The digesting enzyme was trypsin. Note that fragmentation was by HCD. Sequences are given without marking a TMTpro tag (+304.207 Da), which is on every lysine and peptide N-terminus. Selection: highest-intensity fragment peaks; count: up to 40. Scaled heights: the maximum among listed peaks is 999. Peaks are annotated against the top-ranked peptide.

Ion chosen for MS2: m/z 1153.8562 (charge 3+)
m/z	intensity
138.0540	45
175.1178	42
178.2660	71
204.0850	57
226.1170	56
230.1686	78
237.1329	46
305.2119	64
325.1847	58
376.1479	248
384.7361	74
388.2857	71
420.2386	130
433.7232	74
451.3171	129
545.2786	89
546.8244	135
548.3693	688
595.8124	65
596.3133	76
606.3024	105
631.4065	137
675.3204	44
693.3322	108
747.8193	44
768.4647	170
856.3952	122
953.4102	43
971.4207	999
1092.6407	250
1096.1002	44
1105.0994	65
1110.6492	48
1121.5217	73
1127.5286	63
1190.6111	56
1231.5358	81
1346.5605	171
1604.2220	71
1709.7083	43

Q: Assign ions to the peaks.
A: 971.4207 [b6], 548.3693 [y2], 1092.6407 [y7-H3PO4], 376.1479 [internal-YDP], 1346.5605 [b9], 768.4647 [y4-H3PO4], 631.4065 [y3-H3PO4], 546.8244 [y7-H3PO4^2], 420.2386 [b1], 451.3171 [y1], 856.3952 [b5], 693.3322 [b4], 606.3024 [b3], 1231.5358 [b8], 596.3133 [y7^2+i], 384.7361 [y4-H3PO4^2], 433.7232 [y4^2], 595.8124 [y7^2], 305.2119 [intact tag], 325.1847 [internal-PQV], 226.1170 [internal-PQ], 1190.6111 [y7], 237.1329 [internal-VH], 675.3204 [b4-H2O], 953.4102 [b6-H2O], 1709.7083 [b12]

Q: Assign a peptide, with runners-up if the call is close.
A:
* DGESYDPYDFSEAETQMPQVHT[Phospho]PK (secure, 99%)

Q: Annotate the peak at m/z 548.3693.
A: mz=548.3693; ion=y2; description=the last 2 residues (PK), charge 1+

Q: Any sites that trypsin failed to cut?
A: None present.

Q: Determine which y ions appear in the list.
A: y1, y2, y4 and y7.